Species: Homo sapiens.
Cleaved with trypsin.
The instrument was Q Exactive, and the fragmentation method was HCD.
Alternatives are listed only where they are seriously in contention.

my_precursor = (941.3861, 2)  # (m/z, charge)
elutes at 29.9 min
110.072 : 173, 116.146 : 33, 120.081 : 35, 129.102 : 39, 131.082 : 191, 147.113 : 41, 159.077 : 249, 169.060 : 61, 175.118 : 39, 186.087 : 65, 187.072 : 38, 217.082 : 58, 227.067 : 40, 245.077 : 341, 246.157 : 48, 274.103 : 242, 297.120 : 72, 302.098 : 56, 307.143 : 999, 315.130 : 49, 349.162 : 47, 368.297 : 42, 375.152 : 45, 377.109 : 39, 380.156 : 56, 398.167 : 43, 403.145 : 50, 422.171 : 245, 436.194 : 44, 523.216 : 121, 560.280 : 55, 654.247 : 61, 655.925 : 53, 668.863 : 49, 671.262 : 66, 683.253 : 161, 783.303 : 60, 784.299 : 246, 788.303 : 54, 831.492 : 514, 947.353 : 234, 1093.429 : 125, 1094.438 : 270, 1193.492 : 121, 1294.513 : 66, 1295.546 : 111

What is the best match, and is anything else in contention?
SADEGQTVFYTC(cam)TN(deam)C(cam)K, secure

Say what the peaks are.
m/z 307.143: y2
m/z 245.077: DE internal
m/z 1094.438: y8
m/z 159.077: b2
m/z 784.299: y6
m/z 422.171: y3
m/z 274.103: b3
m/z 947.353: y7
m/z 131.082: a2
m/z 683.253: y5
m/z 1193.492: y9
m/z 523.216: y4
m/z 297.120: EGQ-H2O internal
m/z 671.262: b7-H2O
m/z 186.087: GQ internal
m/z 217.082: TN(deam) internal
m/z 302.098: DEG internal
m/z 403.145: b4
m/z 315.130: EGQ internal
m/z 375.152: a4
m/z 147.113: y1
m/z 227.067: DE-H2O internal
m/z 129.102: y1-H2O
m/z 187.072: AD internal
m/z 120.081: imm(F)

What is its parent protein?
DNA-directed RNA polymerase I subunit RPA12 (POLR1H, Q9P1U0), residues 104 to 119.